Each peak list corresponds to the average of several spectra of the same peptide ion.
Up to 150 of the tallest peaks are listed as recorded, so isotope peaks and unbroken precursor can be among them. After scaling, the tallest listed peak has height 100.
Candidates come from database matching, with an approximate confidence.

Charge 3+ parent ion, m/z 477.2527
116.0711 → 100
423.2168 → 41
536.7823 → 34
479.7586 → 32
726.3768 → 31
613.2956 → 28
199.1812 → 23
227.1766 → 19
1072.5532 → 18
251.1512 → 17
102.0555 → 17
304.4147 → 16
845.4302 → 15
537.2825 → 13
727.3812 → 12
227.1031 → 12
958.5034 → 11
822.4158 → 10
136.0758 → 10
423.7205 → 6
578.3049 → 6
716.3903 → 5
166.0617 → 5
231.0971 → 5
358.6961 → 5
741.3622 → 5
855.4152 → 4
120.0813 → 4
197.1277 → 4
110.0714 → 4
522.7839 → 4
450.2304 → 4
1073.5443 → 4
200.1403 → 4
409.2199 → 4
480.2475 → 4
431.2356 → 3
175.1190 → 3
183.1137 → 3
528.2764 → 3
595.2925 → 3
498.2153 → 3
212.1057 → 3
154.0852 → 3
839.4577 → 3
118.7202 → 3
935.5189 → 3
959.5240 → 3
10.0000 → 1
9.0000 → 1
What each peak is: 116.0711: y1; 423.2168: b8^2+; 536.7823: b10^2+; 479.7586: b9^2+; 1072.5532: b10; 251.1512: b2; 102.0555: immonium E; 845.4302: b8; 537.2825: b10^2+ 13C; 227.1031: y2-H2O; 958.5034: b9; 423.7205: b8^2+ 13C; 716.3903: b7; 358.6961: b7^2+; 110.0714: immonium H; 1073.5443: b10 13C; 409.2199: int(AHTV); 528.2764: b10-NH3^2+
Peptide candidates:
  LHGAHTVELNLEP (0.99)
Modified residues: none
Formula: C63H100N18O20
Matched intensity: 60%
Protein's organism: Escherichia coli
Residues the ladder does not order: L1-H2, G3-V7, L11-E12

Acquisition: The sample originates from Escherichia coli. Peptides were fragmented with HCD.